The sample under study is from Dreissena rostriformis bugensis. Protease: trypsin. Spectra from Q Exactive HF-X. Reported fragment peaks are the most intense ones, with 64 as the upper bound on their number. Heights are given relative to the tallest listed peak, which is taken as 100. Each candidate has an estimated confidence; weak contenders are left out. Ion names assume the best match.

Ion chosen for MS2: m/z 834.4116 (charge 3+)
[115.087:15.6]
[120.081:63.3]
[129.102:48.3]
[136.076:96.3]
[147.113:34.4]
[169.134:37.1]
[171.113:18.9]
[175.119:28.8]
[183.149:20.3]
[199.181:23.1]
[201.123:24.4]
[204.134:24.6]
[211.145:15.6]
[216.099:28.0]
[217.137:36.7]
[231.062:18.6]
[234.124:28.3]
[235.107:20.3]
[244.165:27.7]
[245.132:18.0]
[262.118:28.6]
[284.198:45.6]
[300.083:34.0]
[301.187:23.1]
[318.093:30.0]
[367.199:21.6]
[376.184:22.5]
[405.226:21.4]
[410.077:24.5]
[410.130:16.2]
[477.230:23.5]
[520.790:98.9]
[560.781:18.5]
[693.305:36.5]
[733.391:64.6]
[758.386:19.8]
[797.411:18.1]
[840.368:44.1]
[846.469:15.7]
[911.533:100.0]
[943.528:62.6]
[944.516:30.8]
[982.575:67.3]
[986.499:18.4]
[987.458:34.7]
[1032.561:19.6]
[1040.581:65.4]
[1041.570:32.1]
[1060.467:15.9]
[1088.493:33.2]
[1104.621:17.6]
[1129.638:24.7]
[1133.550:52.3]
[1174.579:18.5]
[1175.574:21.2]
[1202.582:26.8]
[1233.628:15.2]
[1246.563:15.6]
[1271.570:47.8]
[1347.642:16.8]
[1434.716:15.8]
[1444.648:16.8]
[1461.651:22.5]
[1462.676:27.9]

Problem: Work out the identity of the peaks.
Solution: 147.113 y1 +K, 244.165 y2 +P, 733.391 y7, 367.199 y7++, 846.469 y8 +L, 943.528 y9 +P, 1040.581 y10 +P, 520.790 y10++, 245.132 b2 +LM, 758.386 b6, 986.499 b8 +ID, 1246.563 b10 +ME, 1347.642 b11 +T, 1461.651 b12 +N, 129.102 y1-H2O, 1444.648 b12-NH3, 217.137 a2, 136.076 imm(Y)

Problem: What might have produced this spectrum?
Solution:
- LMEDLRIDMETNPPLPGAYTPK: 0.90

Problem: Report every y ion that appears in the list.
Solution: y1, y2, y7, y8, y9 and y10.